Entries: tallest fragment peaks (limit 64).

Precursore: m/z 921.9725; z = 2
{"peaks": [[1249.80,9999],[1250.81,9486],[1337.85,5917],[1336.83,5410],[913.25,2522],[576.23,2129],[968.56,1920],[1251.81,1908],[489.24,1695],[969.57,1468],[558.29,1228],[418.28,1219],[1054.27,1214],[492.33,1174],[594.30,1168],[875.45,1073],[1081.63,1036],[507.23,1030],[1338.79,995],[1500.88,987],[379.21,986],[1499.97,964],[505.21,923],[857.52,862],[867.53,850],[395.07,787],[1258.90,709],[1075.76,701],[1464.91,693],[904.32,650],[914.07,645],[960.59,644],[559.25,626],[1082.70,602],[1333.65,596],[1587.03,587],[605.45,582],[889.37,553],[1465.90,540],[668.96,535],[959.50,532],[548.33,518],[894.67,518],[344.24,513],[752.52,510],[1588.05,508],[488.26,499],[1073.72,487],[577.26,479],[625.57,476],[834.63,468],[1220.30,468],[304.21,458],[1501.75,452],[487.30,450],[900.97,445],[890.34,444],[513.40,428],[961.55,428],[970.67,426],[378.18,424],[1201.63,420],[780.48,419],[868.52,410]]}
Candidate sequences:
- AGGASYSPALTDFIIMTK: 99%
Mods: none | Molecular formula: C83H131N19O26S | Monoisotopic mass: 1841.9233 Da | Precursor mass error: +3.9 ppm | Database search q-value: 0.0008 | Taxon: Cutibacterium granulosum | Peptide ends: one end was not made by the enzyme | Order not fixed by the main ion series: A1-S5, P8-A9, M16-K18
Fragment ions: 344.24 is b5 | 379.21 is y3 | 489.24 is b6-H2O | 492.33 is y4 | 507.23 is b6 | 576.23 is b7-H2O | 577.26 is b7-H2O isotope | 594.30 is b7 | 605.45 is y5 | 625.57 is y11^2 | 668.96 is y12^2 | 752.52 is y6 | 857.52 is b10-H2O | 867.53 is y7 | 868.52 is y7 isotope | 875.45 is b10 | 913.25 is parent-H2O^2 | 959.50 is b11-NH3 | 968.56 is y8 | 969.57 is y8 isotope | 1081.63 is y9 | 1082.70 is y9 isotope | 1249.80 is y11 | 1250.81 is y11 isotope | 1333.65 is b14-H2O | 1336.83 is y12 | 1464.91 is b15 | 1465.90 is b15 isotope | 1499.97 is y13 | 1500.88 is y13 isotope

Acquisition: Sample species: Cutibacterium granulosum DSM 20700. The protein sample was treated with trypsin for digestion. Precursors were fragmented using CID; instrument: Orbitrap Fusion Lumos. Fragment tolerance: 0.5 m/z.